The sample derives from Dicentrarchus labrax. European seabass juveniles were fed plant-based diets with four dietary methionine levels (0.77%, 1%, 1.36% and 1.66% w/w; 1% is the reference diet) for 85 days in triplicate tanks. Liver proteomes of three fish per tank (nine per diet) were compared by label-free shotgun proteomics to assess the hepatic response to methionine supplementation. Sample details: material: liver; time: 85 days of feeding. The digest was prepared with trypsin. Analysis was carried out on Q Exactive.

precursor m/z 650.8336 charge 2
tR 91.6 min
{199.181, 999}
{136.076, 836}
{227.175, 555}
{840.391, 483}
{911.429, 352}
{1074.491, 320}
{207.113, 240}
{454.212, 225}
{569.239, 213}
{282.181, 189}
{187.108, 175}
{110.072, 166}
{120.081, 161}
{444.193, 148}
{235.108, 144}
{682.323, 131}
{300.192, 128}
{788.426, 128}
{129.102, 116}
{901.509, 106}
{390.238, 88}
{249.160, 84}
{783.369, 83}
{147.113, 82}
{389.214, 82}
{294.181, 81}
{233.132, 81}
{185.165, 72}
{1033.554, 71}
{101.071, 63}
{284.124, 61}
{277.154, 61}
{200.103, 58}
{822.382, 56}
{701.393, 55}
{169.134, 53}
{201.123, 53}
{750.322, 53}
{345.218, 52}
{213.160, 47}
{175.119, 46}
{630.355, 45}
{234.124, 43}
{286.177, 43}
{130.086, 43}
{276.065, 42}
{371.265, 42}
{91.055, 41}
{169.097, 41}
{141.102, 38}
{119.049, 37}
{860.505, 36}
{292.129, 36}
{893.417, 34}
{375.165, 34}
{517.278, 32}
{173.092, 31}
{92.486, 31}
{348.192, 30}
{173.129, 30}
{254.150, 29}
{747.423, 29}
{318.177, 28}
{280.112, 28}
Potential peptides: {"LLYAGTIDC(+57.02)FK": "almost certain"}
Molecular formula: C60H93N13O17S | Theoretical neutral mass: 1299.6533 Da | Precursor error: -0.5 ppm | Intensity explained: 67% | Observed mass: 1299.653 Da | Order taken from the database: none
Annotation: immonium F at 120.081; y1-H2O at 129.102; y1-NH3 at 130.086; immonium Y at 136.076; y1 at 147.113; a2 at 199.181; internal-YA-CO at 207.113; b2 at 227.175; internal-YA at 235.108; internal-DC(+57.02) at 276.065; y2-NH3 at 277.154; internal-YAG at 292.129; y2 at 294.181; internal-LYA at 348.192; b3 at 390.238; y3 at 454.212; y4 at 569.239; y5 at 682.323; y6 at 783.369; y7-H2O at 822.382; y7 at 840.391; y8-H2O at 893.417; y8 at 911.429; y9 at 1074.491
Probable second peptide in the scan: VSLVLSALQAGNK (2+, m/z 650.39): b2 at 187.108; b3 at 300.192; y3 at 318.177; y4 at 389.214; y6 at 630.355; y7 at 701.393; y8 at 788.426; y9 at 901.509